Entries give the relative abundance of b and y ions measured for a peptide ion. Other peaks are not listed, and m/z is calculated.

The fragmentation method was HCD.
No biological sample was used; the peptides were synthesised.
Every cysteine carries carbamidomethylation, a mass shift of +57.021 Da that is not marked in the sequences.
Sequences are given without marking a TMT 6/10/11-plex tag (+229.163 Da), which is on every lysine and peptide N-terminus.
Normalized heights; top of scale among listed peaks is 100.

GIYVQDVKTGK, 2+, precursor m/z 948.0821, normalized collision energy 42
287.192	98	b1
376.276	23	y1
400.276	95	b2
433.297	28	y2
495.839	16	y5 2+
534.345	43	y3
563.339	100	b3
617.382	4	y7 2+
662.407	34	b4
666.916	4	y8 2+
681.413	4	b8 2+
748.448	8	y9 2+
790.466	20	b5
891.603	25	y4
905.493	75	b6
990.671	30	y5
1004.561	11	b7
1105.698	11	y6
1233.757	8	y7
1332.825	7	y8
1361.819	6	b8

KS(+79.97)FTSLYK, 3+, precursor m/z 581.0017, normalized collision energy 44
294.218	17	b1 2+
376.276	100	y1
377.717	4	b2 2+
539.339	42	y2
587.428	6	b1
652.423	12	y3
739.455	12	y4
840.503	7	y5

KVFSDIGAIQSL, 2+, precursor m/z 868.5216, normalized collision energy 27
132.102	4	y1
219.134	3	y2
347.193	12	y3
460.277	3	y4
574.858	9	b6 2+
587.428	4	b1
588.335	1	y6
603.368	16	b7 2+
638.887	85	b8 2+
695.429	79	b9 2+
701.419	3	y7
759.458	100	b10 2+
802.974	36	b11 2+
833.565	3	b3
920.597	1	b4
1035.624	11	b5
1148.708	7	b6
1205.729	4	b7
1276.767	11	b8
1389.851	11	b9

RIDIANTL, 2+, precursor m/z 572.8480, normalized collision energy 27
132.102	4	y1
233.150	27	y2
347.193	5	y3
364.237	14	b4 2+
386.271	3	b1
399.755	13	b5 2+
418.230	1	y4
456.777	46	b6 2+
499.355	1	b2
507.301	100	b7 2+
531.314	8	y5
614.382	22	b3
727.466	4	b4
798.503	8	b5
912.546	13	b6
1013.594	3	b7